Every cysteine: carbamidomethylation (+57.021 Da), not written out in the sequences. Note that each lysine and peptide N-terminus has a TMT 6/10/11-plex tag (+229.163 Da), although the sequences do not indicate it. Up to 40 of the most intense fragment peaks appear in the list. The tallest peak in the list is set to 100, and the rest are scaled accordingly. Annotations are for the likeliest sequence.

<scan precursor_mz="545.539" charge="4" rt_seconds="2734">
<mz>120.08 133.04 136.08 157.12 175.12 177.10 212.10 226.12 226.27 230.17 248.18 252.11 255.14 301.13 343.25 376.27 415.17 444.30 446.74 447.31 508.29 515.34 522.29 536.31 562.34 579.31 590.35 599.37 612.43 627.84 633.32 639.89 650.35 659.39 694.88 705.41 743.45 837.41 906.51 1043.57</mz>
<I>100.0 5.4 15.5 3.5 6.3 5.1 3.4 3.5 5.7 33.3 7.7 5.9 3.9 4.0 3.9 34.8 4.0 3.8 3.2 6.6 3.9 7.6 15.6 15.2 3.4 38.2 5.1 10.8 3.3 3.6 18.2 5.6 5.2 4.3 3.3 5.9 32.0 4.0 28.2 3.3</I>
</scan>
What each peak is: {"Imm-F": 120.08, "Imm-C(cam)": 133.04, "Imm-Y": 136.08, "NP internal": 212.10, "PAG internal": 226.12, "intact tag": 230.17, "HN internal": 252.11, "YH internal": 301.13, "b1": 343.25, "y1": 376.27, "YHN internal": 415.17, "b2": 444.30, "b3": 515.34, "b7 2+": 522.29, "y2": 536.31, "b8 2+": 579.31, "b9 2+": 627.84, "y3-NH3": 633.32, "y3": 650.35, "b5": 743.45, "y5-NH3": 837.41, "b6": 906.51, "b7": 1043.57}
Best candidate: LTALDYHNPAGFNCK, 99%
Modified residues: only the fixed ones | Molecular formula: C92[13C]8H153N23[15N]2O27S | Share of listed intensity explained: 82% | Bonds covered: 11 of 14 | From protein: RNA transcription, translation and transport factor protein (RTRAF, Q9Y224) | Position in protein: 6-20

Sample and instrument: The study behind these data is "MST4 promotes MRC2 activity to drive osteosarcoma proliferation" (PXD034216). Species: Homo sapiens. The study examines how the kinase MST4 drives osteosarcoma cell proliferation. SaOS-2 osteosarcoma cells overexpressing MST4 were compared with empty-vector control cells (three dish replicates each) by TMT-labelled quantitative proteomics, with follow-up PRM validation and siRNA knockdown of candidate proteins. The digesting enzyme was trypsin. The instrument was Orbitrap Fusion, and the fragmentation method was HCD.